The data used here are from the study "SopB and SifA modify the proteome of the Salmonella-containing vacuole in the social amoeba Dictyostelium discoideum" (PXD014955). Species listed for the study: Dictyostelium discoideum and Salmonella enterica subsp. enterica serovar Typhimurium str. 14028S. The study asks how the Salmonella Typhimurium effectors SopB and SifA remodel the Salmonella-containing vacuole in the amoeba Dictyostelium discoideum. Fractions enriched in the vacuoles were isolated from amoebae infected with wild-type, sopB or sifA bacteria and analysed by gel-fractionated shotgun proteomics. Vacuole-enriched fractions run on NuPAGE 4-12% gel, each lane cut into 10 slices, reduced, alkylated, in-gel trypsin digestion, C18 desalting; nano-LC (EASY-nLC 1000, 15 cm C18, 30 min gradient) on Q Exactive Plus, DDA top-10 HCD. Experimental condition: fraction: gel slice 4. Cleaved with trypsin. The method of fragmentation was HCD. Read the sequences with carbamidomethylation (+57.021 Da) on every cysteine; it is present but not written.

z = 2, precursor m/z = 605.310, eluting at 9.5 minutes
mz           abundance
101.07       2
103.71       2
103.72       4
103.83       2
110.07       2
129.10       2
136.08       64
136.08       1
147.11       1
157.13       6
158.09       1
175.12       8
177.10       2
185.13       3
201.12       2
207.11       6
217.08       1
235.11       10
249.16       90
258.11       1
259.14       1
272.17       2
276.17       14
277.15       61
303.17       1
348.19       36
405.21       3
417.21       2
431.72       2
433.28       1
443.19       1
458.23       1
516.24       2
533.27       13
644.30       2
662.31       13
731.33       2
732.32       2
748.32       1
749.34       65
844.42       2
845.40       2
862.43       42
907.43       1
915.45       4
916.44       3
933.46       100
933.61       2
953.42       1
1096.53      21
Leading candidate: IYALSEQETR
How sure: almost certain, 99%
Share of listed intensity explained: 95% | Bonds covered: 9 of 9 | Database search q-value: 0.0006 | Protein's organism: Dictyostelium discoideum | Measured neutral mass: 1208.605 Da | Order not fixed by the main ion series: none
What each peak is:
imm(Q)	101.07
imm(Y)	136.08
internal-AL-CO	157.13
y1-NH3	158.09
y1	175.12
internal-AL	185.13
internal-LS	201.12
internal-YA-CO	207.11
internal-SE	217.08
internal-YA	235.11
a2	249.16
internal-EQ	258.11
y2	276.17
b2	277.15
b3	348.19
y3	405.21
y7(2+)	431.72
y8-H2O(2+)	458.23
y4-NH3	516.24
y4	533.27
y5-H2O	644.30
y5	662.31
y6-H2O	731.33
y6-NH3	732.32
y6	749.34
y7-H2O	844.42
y7-NH3	845.40
y7	862.43
y8-H2O	915.45
b8-H2O	916.44
y8	933.46
y9	1096.53